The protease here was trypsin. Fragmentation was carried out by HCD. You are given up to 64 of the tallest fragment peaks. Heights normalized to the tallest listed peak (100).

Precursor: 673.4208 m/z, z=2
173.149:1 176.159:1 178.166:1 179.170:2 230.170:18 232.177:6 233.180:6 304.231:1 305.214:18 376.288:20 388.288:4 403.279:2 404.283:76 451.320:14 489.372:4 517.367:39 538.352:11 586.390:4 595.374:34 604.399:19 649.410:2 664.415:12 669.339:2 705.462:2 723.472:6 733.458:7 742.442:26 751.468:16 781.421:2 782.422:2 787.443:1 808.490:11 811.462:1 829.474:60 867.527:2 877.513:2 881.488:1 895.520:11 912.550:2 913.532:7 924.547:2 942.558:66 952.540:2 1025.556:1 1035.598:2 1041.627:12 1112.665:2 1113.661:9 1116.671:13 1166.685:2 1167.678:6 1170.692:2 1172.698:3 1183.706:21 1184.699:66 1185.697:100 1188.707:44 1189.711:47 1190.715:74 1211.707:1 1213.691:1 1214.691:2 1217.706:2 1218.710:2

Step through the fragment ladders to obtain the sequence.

Precursor m/z = 673.4208, charge = 2+, neutral mass = 1344.827 Da.

The y series goes from the C-terminus, and its starting value is water plus a proton (19.018):
y1 451.320: +432.302 = K(+304.21)
y2 538.352: +87.032 = S
y3 595.374: +57.022 = G
y4 742.442: +147.068 = F
y5 829.474: +87.032 = S
y6 942.558: +113.084 = L/I
Step from the last y ion to MH+: 403.28 = V with the terminal +304.21

In the b series, reading runs from the N-terminus and begins at a proton (1.007):
b1 404.283: +403.276 = V with the terminal +304.21
b2 517.367: +113.084 = L/I
b3 604.399: +87.032 = S
b4 751.468: +147.069 = F
b5 808.490: +57.022 = G
b6 895.520: +87.030 = S
Last b ion to MH+ minus water: 432.30 = K(+304.21)

Spectrum assigned to (tmtpro)-VISFGSK(tmtpro) (calc. 1344.826 Da). Telling L from I takes more than these masses.

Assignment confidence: 0.99
Identified fragments:
ion	m/z
b1+	404.28
y6+	942.56
y5+	829.47
b2+	517.37
y3+	595.37
y4+	742.44
a1+	376.29
b3+	604.40
whole tag	305.21
b4+	751.47
y1+	451.32
p-H2O++	664.42
y2+	538.35
b5+	808.49
b6+	895.52
b4-H2O+	733.46
a4+	723.47
b3-H2O+	586.39
a2+	489.37
y6-H2O+	924.55
b6-H2O+	877.51
a6+	867.53
y5-H2O+	811.46